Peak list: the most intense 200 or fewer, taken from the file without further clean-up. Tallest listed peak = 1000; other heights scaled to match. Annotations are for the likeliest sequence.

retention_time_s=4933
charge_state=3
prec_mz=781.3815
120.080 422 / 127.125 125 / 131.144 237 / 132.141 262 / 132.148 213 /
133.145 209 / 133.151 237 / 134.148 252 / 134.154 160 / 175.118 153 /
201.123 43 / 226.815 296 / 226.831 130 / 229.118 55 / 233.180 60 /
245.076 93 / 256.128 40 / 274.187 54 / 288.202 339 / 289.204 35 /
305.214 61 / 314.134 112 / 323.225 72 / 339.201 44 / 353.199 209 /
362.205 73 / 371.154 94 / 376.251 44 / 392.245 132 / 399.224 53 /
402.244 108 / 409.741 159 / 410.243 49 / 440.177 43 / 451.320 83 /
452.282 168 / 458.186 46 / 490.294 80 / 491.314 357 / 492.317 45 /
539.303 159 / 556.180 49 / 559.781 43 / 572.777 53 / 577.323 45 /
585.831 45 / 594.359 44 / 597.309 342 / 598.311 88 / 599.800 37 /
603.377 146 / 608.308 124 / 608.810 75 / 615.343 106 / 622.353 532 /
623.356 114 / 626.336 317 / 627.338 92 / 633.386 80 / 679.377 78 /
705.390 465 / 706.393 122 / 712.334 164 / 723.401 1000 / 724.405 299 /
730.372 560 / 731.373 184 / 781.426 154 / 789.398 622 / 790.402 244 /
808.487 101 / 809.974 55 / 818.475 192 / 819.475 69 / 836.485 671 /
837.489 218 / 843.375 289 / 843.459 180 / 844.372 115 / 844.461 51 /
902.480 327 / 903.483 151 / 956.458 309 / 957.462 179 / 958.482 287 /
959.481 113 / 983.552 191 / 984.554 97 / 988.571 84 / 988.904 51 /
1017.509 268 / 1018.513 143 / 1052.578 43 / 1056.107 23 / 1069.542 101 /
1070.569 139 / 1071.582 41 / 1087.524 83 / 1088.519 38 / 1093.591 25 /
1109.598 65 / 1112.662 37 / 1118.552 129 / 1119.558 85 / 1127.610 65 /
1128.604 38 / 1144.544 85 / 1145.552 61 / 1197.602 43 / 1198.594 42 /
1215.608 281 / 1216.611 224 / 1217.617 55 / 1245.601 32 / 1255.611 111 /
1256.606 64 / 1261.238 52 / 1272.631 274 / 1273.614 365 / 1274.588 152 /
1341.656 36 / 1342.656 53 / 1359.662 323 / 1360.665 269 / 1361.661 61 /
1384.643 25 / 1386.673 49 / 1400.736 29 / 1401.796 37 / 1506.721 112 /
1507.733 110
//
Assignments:
175.118,y(1)
288.202,y(2)
597.309,y(5)
712.334,y(6)
843.375,y(7)
956.458,y(8)
1069.542,y(9)
599.800,y(10)^2
1255.611,y(11)
1384.643,y(12)
452.282,b(1)
615.343,b(2)
730.372,b(3)
843.459,b(4)
958.482,b(5)
1087.524,b(6)
1144.544,b(7)
1386.673,b(9)
120.080,Imm-F
305.214,cleaved tag
127.125,tag reporter
131.144,tag reporter
132.141,tag reporter
132.148,tag reporter
133.145,tag reporter
133.151,tag reporter
134.148,tag reporter
134.154,tag reporter
289.204,y(2) 13C
598.311,y(5) 13C
731.373,b(3) 13C
844.372,y(7) 13C
844.461,b(4) 13C
957.462,y(8) 13C
959.481,b(5) 13C
1088.519,b(6) 13C
1145.552,b(7) 13C
1256.606,y(11) 13C
Candidate sequences: {"(tmtpro)-FYDIDEGEILMDGHDLR": "99%"}
Mods: a TMTpro tag on the N-terminus | Elemental formula: C97[13C]7H157N23[15N]2O34S | Theoretical neutral mass: 2341.1221 Da | Explained intensity: 33% | Backbone bonds with an ion: 14 of 16 | Measured neutral mass: 2341.123 Da | Residues the ladder does not order: G13-D15
Probable co-eluting peptide: (tmtpro)-SVMTLFSGPTDIYSHQVR (3+), giving y(2) 274.187, y(3) 402.244, b(2) 491.314, y(4) 539.303, b(3) 622.353, y(5) 626.336, b(4) 723.401, y(6) 789.398, b(5) 836.485, y(7) 902.480, b(6) 983.552, y(8) 1017.509, y(9) 1118.552, b(8) 1127.610, y(10) 1215.608, y(11) 1272.631, y(12) 1359.662, y(13) 1506.721

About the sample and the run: The proteins underwent trypsin digestion. Instrument for these spectra: Orbitrap Fusion Lumos.